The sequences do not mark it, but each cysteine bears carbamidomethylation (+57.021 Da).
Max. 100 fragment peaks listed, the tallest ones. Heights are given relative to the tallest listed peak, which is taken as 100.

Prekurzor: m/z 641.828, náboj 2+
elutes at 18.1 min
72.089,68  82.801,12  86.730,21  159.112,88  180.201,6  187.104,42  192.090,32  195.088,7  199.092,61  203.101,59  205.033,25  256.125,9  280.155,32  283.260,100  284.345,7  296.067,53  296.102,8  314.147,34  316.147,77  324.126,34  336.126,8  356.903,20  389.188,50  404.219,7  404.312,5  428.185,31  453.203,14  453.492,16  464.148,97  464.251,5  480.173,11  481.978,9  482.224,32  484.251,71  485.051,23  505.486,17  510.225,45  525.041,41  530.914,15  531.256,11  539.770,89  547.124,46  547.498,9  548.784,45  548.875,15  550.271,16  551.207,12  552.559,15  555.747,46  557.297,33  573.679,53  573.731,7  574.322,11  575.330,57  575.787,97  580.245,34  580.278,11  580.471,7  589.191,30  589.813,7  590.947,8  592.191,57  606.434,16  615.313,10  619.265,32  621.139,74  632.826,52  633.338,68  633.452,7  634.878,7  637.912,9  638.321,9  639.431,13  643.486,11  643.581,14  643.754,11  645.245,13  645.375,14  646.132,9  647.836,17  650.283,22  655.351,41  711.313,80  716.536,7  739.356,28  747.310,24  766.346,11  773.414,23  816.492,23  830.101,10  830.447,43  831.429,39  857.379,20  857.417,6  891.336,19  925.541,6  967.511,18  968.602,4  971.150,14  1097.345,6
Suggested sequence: SVEHGQAGIGATR
Assignment confidence: 99%
Also possible: none in contention
Calculated mass: 1281.6426 Da
Explained intensity: 25%
Bonds covered: 8 of 12
From protein: Small ribosomal subunit protein uS19 (rps19, I3R7Q5)
Residues: 120-132
Organism: Haloferax mediterranei
Cleavage: one end was not made by the enzyme
Residues whose order the peaks leave open: S1-V2, G10-R13
Peak annotations: y4 = 404.219; y6 = 574.322; y7 = 645.375; y8 = 773.414; y9 = 830.447; y10 = 967.511; y10^2 = 484.251; y11^2 = 548.784; b2 = 187.104; b3 = 316.147; b4 = 453.203; b5 = 510.225; b8 = 766.346; y6-NH3 = 557.297; y11-H2O^2 = 539.770; a2 = 159.112; precursor-H2O^2 = 632.826; internal-EHG = 324.126

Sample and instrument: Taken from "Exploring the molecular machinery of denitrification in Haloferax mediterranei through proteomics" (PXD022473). In terms of species, the sample is from Haloferax mediterranei ATCC 33500. Sample conditions: strain: R-4 (ATCC 33500); material: membrane fraction (detergent micelles); genotype: wild type; treatment: anaerobic with 50 mM nitrate (denitrifying); time: 6 days anaerobic incubation; medium: 20% salt water with 0.5% yeast extract; extract: Triton X-100 solubilised membrane proteins; method: reversed-phase peptide LC, positive ESI QTOF, Auto MS/MS. The digest was prepared with trypsin. Precursors were fragmented using CID.